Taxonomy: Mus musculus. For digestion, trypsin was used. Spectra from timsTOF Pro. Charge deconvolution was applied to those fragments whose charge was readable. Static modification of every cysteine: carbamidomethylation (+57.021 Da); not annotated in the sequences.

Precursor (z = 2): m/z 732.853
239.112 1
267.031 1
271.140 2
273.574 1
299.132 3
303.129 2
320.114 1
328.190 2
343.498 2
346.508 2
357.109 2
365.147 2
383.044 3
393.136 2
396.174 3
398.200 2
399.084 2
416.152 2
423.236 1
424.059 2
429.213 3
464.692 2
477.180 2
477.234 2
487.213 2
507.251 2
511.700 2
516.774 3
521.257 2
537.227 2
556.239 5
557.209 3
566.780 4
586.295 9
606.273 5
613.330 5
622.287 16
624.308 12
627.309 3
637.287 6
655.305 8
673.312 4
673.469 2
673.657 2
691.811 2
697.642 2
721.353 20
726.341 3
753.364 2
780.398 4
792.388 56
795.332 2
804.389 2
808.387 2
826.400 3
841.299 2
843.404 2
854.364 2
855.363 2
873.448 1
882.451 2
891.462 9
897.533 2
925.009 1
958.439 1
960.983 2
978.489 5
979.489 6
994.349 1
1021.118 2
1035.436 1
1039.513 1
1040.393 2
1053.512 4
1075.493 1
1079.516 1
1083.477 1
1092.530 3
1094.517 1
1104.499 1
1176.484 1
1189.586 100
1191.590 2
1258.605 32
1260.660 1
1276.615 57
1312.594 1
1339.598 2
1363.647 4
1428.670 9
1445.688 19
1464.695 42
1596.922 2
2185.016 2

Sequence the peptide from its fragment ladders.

The precursor, m/z 732.853 with charge state 2+, has neutral mass 1463.691 Da.

For the y series, read from the C-terminus and start from water plus a proton (19.018):
y ion 622.287: +603.269 = an unread stretch
y ion 721.353: +99.066 = V
y ion 792.388: +71.035 = A
y ion 891.462: +99.074 = V
y ion 978.489: +87.027 = S
y ion 1092.530: +114.041 = N
y ion 1189.586: +97.056 = P
y ion 1276.615: +87.029 = S
y ion 1363.647: +87.032 = S
From the final y ion to the whole peptide (MH+): 101.05 = T

Stepping through the b ions from the N-terminus, beginning from a proton (1.007):
b ion 487.213: +486.206 = an unread stretch
b ion 673.312: +186.099 = possibly W, or S + V
b ion 958.439: +285.127 = possibly E + R
Mass difference, last b ion to MH+ minus H2O: 488.25 = an unread stretch

Across the two ladders, b 958.439 to the complement of y 622.287: 115.02 = D

Together the steps give TSSPNSVAVD<gap 488.25>, with each open stretch written as its mass.

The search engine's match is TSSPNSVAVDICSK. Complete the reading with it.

Gap 488.25 -> IC(cam)SK (488.242)
The whole peptide comes to 1463.693 Da, against 1463.691 measured.

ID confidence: 0.99
Ion assignments: 299.132: int. SPN, 398.200: int. PNSV, 487.213: b5, 556.239: b6-H2O, 586.295: y11-H2O^2, 622.287: y5, 655.305: b7-H2O, 673.312: b7, 721.353: y6, 726.341: b8-H2O, 792.388: y7, 873.448: y8-H2O, 891.462: y8, 958.439: b10, 978.489: y9, 1053.512: b11-H2O, 1092.530: y10, 1189.586: y11, 1258.605: y12-H2O, 1276.615: y12, 1363.647: y13, 1464.695: prec